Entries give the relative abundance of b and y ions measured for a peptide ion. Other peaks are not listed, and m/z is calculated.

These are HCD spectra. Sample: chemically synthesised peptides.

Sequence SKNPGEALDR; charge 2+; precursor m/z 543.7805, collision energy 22
175.119	10.0 <y1>
216.134	85.0 <b2>
290.146	2.0 <y2>
330.177	44.0 <b3>
379.196	4.0 <y7 2+>
403.230	2.0 <y3>
436.217	22.0 <y8 2+>
474.267	6.0 <y4>
500.265	3.0 <y9 2+>
603.310	2.0 <y5>
613.294	3.0 <b6>
660.331	4.0 <y6>
684.331	2.0 <b7>
757.384	100.0 <y7>
871.427	76.0 <y8>
912.442	8.0 <b9>

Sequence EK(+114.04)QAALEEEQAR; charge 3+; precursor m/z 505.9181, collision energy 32
175.119	21.0 <y1>
246.156	17.0 <y2>
286.145	2.0 <b4 2+>
321.664	2.0 <b5 2+>
372.188	10.0 <b2>
374.215	27.0 <y3>
473.235	1.0 <y8 2+>
500.246	10.0 <b3>
503.257	51.0 <y4>
571.283	10.0 <b4>
632.300	100.0 <y5>
642.321	35.0 <b5>
755.405	13.0 <b6>
761.342	88.0 <y6>
874.427	28.0 <y7>
884.447	4.0 <b7>
945.464	3.0 <y8>

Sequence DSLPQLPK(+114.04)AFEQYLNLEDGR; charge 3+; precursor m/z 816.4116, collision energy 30
175.119	2.0 <y1>
203.066	15.0 <b2>
232.140	26.0 <y2>
316.150	3.0 <b3>
347.167	13.0 <y3>
476.210	23.0 <y4>
490.246	1.0 <y8 2+>
541.262	5.0 <b5>
554.275	3.0 <y9 2+>
589.294	19.0 <y5>
654.346	9.0 <b6>
703.337	58.0 <y6>
816.421	83.0 <y7>
848.918	4.0 <y13 2+>
897.444	100.0 <y14 2+>
953.987	23.0 <y15 2+>
979.484	36.0 <y8>
993.536	6.0 <b8>
1018.016	2.0 <y16 2+>
1066.542	63.0 <y17 2+>
1107.543	15.0 <y9>
1108.547	8.0 <b18 2+>
1236.585	9.0 <y10>
1383.654	8.0 <y11>
1454.691	6.0 <y12>
1793.882	5.0 <y14>

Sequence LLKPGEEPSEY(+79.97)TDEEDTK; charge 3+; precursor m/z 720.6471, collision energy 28
147.113	8.0 <y1>
227.175	17.0 <b2>
248.160	27.0 <y2>
363.187	10.0 <y3>
492.230	11.0 <y4>
605.213	3.0 <y9 2+>
621.273	16.0 <y5>
697.256	100.0 <y11 2+>
736.300	20.0 <y6>
767.430	42.0 <b7>
837.347	34.0 <y7>
903.336	70.0 <y15 2+>
951.515	11.0 <b9>
967.383	55.0 <y16 2+>
1023.925	18.0 <y17 2+>
1080.377	33.0 <y8>
1209.419	12.0 <y9>
1296.452	17.0 <y10>
1393.504	14.0 <y11>

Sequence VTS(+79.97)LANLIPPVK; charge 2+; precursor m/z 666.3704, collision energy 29
147.113	3.0 <y1>
201.123	7.0 <b2>
343.234	5.0 <y3>
368.122	3.0 <b3>
440.287	100.0 <y4>
552.243	1.0 <b5>
553.371	10.0 <y5>
666.455	5.0 <y6>
779.370	4.0 <b7>
780.498	13.0 <y7>
851.535	13.0 <y8>
892.454	1.0 <b8>
964.619	3.0 <y9>
1131.617	5.0 <y10>

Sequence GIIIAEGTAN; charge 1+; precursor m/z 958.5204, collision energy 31
133.061	8.0 <y1>
171.113	8.0 <b2>
204.098	12.0 <y2>
284.197	100.0 <b3>
305.146	4.0 <y3>
362.167	6.0 <y4>
397.281	25.0 <b4>
468.318	22.0 <b5>
491.210	16.0 <y5>
562.247	16.0 <y6>
597.361	11.0 <b6>
654.382	5.0 <b7>
675.331	6.0 <y7>
755.430	6.0 <b8>

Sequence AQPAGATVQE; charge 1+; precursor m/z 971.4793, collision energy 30
200.103	23.0 <b2>
276.119	26.0 <y2>
297.156	63.0 <b3>
368.193	9.0 <b4>
375.187	5.0 <y3>
425.214	9.0 <b5>
476.235	5.0 <y4>
496.251	23.0 <b6>
597.299	16.0 <b7>
604.294	6.0 <y6>
696.367	16.0 <b8>
772.384	100.0 <y8>

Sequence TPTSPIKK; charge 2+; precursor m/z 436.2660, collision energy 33
147.113	49.0 <y1>
199.108	38.0 <b2>
275.208	30.0 <y2>
385.742	100.0 <y7 2+>
387.187	7.0 <b4>
485.345	51.0 <y4>
572.377	44.0 <y5>
673.424	74.0 <y6>
770.477	27.0 <y7>